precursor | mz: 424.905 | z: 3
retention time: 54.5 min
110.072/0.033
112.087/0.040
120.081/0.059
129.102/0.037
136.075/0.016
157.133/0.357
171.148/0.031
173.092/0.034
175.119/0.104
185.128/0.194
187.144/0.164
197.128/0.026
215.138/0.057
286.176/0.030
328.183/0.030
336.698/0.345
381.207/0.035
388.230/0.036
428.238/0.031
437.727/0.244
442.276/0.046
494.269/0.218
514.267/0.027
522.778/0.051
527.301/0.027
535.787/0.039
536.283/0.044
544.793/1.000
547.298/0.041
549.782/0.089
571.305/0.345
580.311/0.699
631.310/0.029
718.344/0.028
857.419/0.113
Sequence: LATLSDQVNRR (confidence 0.99)
Monoisotopic mass: 1271.6946 Da
Intensity explained: 88%
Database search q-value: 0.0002
Protein match: Unconventional myosin-XVIIIa (MYO18A, Q92614)
Residues: 1636-1646
Measured neutral mass: 1271.693 Da
Fragment ions: 544.793 [y9^2], 580.311 [y10^2], 157.133 [a2], 571.305 [y10-18^2], 336.698 [y5^2], 437.727 [y7^2], 494.269 [y8^2], 185.128 [b2], 187.144 [int. TL-28], 857.419 [y7-17], 175.119 [y1], 215.138 [int. TL], 536.283 [y9-17^2], 112.087 [imm. R-17], 535.787 [y9-18^2], 173.092 [int. AT], 428.238 [y3-17], 286.176 [b3], 328.183 [y5-17^2], 527.301 [y4-17], 197.128 [int. TL-18]

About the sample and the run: This sample is of Homo sapiens origin. Conditions of this sample: strain: MiaPaCa-2; material: cell lysate immunoprecipitate; genotype: Flag-NUPR1 overexpression; treatment: control (complete DMEM); time: 24 h; extract: anti-Flag immunoprecipitation. The peptides result from digestion with trypsin. The instrument was Q Exactive Plus, and the fragmentation method was HCD.